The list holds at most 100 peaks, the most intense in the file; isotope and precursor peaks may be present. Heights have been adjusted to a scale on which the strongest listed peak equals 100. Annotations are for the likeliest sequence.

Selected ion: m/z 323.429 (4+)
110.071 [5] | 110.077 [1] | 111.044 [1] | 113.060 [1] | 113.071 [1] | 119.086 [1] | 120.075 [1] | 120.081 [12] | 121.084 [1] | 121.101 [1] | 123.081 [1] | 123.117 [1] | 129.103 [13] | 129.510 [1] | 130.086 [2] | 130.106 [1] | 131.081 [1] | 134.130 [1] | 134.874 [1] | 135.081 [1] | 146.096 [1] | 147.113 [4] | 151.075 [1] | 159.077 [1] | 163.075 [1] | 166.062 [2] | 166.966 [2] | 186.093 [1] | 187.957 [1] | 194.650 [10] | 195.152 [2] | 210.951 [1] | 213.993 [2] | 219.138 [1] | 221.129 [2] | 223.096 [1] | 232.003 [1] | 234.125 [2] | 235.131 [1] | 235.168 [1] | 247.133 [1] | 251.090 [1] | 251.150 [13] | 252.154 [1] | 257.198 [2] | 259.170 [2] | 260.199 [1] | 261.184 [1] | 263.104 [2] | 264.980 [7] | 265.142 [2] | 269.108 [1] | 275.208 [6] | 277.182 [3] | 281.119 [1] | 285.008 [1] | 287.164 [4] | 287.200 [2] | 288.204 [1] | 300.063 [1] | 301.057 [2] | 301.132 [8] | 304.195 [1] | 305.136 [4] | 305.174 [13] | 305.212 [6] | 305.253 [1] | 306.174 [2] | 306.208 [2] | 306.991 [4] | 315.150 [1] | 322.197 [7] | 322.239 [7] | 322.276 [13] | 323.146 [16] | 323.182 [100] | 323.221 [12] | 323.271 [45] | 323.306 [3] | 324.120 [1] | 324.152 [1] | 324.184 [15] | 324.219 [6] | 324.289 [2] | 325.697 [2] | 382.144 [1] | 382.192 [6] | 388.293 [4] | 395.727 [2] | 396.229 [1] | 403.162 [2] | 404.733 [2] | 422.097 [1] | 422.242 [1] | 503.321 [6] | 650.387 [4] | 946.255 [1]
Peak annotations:
147.113,y1 +K
275.208,y2 +K
388.293,y3 +L
194.650,y3²⁺
503.321,y4 +D
650.387,y5 +F
325.697,y5²⁺
404.733,y7²⁺ +GT
251.150,b2 +LH
382.192,b3 +M
129.103,y1-H2O
130.086,y1-NH3
257.198,y2-H2O
395.727,y7-H2O²⁺
110.071,immonium H
120.081,immonium F
121.084,immonium F iso1
130.106,y1-H2O iso1
195.152,y3²⁺ iso1
252.154,b2 iso1
396.229,y7-H2O²⁺ iso1
Likeliest peptide: LHMTGTFDLKK
Confidence: 0.99
Bond coverage: 8 of 10
Organism: Homo sapiens
Stretches of unproven order: L1-H2, G5-T6

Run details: Sample species: Homo sapiens. The enzyme used for digestion was trypsin. Fragmentation used: HCD.